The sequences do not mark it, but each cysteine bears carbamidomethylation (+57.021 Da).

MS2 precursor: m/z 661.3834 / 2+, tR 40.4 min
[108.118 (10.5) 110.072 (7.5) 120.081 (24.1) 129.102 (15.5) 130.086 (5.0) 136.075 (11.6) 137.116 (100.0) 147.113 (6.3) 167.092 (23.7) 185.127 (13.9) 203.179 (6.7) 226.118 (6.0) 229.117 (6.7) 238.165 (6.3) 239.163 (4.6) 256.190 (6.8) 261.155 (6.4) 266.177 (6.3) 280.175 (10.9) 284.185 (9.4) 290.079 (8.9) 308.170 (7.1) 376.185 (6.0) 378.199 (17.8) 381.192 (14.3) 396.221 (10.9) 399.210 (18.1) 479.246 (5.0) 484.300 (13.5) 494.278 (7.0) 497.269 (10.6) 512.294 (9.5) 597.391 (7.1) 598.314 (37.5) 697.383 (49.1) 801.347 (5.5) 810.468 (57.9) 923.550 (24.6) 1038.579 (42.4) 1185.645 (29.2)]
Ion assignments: 185.127 (y1+) | 396.221 (y3+) | 497.269 (y4+) | 598.314 (y5+) | 697.383 (y6+) | 810.468 (y7+) | 923.550 (y8+) | 1038.579 (y9+) | 1185.645 (y10+) | 284.185 (b2+) | 399.210 (b3+) | 512.294 (b4+) | 266.177 (b2-H2O+) | 256.190 (a2+) | 484.300 (a4+) | 229.117 (DI internal) | 376.185 (FDI internal) | 120.081 (immonium F)
Sequences that fit:
  K[+8.0142]FDILVTTPNR[+10.0083] 99%
Mods: a heavy SILAC label on K1 and a heavy SILAC label on R11; Chemical formula: C47[13C]12H98N10[15N]6O17; Error: +0.1 ppm; Bond coverage: 9 of 10

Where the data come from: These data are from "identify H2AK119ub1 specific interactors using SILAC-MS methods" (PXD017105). Organism: Homo sapiens. Cleaved with trypsin. Instrument: Q Exactive (fragmentation by HCD).